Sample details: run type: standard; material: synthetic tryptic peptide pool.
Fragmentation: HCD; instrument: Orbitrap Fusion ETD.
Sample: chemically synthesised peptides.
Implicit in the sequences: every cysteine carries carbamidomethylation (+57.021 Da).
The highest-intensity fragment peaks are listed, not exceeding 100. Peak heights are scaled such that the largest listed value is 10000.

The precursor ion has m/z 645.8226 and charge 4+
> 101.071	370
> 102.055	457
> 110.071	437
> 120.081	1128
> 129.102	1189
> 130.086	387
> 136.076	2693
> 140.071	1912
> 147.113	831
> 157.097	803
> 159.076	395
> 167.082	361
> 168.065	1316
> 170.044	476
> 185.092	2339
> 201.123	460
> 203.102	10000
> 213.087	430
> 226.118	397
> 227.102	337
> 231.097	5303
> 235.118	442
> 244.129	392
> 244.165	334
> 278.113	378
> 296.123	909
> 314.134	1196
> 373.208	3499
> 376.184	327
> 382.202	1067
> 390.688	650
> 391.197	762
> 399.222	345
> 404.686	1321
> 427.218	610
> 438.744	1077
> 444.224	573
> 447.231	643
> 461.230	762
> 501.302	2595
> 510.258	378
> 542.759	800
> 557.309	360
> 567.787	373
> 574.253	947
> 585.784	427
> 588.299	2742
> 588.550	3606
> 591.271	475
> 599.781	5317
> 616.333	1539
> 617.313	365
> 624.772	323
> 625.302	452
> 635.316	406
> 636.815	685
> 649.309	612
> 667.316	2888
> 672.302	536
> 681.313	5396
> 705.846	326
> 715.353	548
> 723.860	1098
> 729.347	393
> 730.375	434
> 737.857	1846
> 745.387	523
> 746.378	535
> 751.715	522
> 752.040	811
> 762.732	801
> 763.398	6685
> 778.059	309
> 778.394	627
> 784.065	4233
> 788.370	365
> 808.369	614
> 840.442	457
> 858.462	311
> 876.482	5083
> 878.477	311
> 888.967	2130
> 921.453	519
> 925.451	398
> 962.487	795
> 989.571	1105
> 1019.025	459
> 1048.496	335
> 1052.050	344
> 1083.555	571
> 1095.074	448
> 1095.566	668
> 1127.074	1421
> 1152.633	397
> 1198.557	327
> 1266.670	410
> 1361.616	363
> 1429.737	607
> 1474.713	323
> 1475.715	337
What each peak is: y1 147.113, y3 373.208, y4 501.302, y5 616.333, y6 763.398, y6^2 382.202, y7 876.482, y7^2 438.744, y8 989.571, y9 1152.633, y10 1266.670, y11 1429.737, y13^2 840.442, y14^2 888.967, y15^2 962.487, y16^2 1019.025, y17^2 1083.555, y18^2 1127.074, y18^3 751.715, y19^3 784.065, y19^4 588.299, b2 231.097, y1-H2O 129.102, y1-NH3 130.086, y6-H2O 745.387, y6-NH3 746.378, y7-H2O 858.462, y18-CH4SO^2 1095.074, b2-H2O 213.087, a2 203.102, internal PS-CO 157.097, internal PS-H2O 167.082, internal PS 185.092, internal EP 227.102, internal PH 235.118, internal DK 244.129, internal YN 278.113, internal EPS-H2O 296.123, internal EPS 314.134, internal IFD 376.184, internal IYN 391.197, internal PSEI 427.218, internal PSEIM[Oxidation] 574.253, internal PHIYN 625.302, internal PHIYNY 788.370, imm. E 102.055, imm. H 110.071, imm. F 120.081, imm. Y 136.076, y19^4 13C 588.550, y18^3 13C 752.040, y18-CH4SO^2 13C 1095.566
Best match: TEPSEIM[Oxidation]PHIYNYLIFDKPEK
ID confidence: 99%
Next best: n/a
Elemental formula: C119H178N26O36S; Intensity explained: 66%; Bond coverage: 17 of 20; Precursor neutral mass: 2579.261 Da